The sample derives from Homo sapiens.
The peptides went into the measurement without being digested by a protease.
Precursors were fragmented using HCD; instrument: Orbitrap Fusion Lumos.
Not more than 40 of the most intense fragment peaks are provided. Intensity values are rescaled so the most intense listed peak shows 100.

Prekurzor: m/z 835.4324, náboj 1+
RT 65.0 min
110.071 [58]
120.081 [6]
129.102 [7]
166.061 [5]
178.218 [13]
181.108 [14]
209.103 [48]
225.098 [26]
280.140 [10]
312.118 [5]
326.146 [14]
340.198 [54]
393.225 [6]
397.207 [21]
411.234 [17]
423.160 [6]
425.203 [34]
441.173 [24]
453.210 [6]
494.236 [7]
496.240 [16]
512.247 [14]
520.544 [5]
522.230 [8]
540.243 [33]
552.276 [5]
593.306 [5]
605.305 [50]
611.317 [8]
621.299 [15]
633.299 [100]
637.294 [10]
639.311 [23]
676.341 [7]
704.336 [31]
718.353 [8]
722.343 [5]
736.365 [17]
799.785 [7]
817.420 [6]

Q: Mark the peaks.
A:
mz,ion
340.198,y3
411.234,y4
312.118,b3
425.203,b4
496.240,b5
633.299,b6
704.336,b7
393.225,y4-H2O
397.207,a4
605.305,a6
676.341,a7
817.420,prec-H2O
181.108,int AH-CO
209.103,int AH
280.140,int AHA
110.071,immonium H

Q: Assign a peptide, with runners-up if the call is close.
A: [Gln->pyro-Glu]-QEALAHAL
Confidence: 99%

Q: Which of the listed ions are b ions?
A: b3, b4, b5, b6 and b7.

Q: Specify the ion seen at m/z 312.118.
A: For m/z 312.118, the assignment is b3: the first 3 residues (QEA), charge 1+.

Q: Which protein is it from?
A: Nuclear mitotic apparatus protein 1 (NUMA1, Q14980), residues 1049 to 1056.

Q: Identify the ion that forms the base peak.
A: m/z 633.299 is due to b6, that is, the first 6 residues (QEALAH), charge 1+.